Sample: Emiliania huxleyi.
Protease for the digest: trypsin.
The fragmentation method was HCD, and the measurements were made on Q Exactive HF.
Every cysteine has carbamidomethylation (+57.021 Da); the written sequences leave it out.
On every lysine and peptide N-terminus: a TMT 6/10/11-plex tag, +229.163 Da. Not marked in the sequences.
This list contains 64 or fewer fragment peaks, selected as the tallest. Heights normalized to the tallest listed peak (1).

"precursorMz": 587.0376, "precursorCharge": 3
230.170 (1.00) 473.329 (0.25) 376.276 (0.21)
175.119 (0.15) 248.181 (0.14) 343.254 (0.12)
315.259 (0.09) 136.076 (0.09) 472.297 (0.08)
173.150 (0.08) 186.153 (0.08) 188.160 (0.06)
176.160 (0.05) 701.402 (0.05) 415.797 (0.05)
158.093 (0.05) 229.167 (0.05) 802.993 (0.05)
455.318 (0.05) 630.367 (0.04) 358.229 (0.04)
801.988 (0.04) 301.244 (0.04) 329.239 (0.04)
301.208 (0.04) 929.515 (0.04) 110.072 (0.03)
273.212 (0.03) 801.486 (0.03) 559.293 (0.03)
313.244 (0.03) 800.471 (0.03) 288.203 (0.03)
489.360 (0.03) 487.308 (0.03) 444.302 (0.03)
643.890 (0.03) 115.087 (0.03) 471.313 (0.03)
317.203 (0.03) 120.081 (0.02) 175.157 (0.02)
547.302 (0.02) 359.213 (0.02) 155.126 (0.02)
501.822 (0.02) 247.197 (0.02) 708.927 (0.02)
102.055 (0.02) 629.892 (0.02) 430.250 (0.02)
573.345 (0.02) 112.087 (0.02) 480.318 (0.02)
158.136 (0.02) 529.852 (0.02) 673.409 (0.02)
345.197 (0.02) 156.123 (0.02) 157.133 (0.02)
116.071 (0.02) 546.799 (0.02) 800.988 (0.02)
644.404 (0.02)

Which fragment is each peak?
| m/z | ion |
|---|---|
| 230.17 | tag ion |
| 473.33 | y2+ |
| 376.28 | y1+ |
| 343.25 | b1+ |
| 315.26 | a1+ |
| 472.30 | b2+ |
| 701.40 | b5+ |
| 415.80 | y3++ |
| 455.32 | y2-H2O+ |
| 630.37 | b4+ |
| 929.52 | b7+ |
| 800.47 | b6+ |
| 444.30 | a2+ |
| 643.89 | b8++ |
| 471.31 | y4-H2O++ |
| 708.93 | y9++ |
| 102.06 | E immonium |
| 573.35 | b3+ |
| 480.32 | y4++ |
| 529.85 | y5++ |
| 673.41 | a5+ |
| 644.40 | y8++ |

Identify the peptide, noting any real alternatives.
1) LETGAVEKPK - 99%

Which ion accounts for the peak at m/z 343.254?
You are looking at b1+ at m/z 343.254, which corresponds to the first residue (L), charge 1+.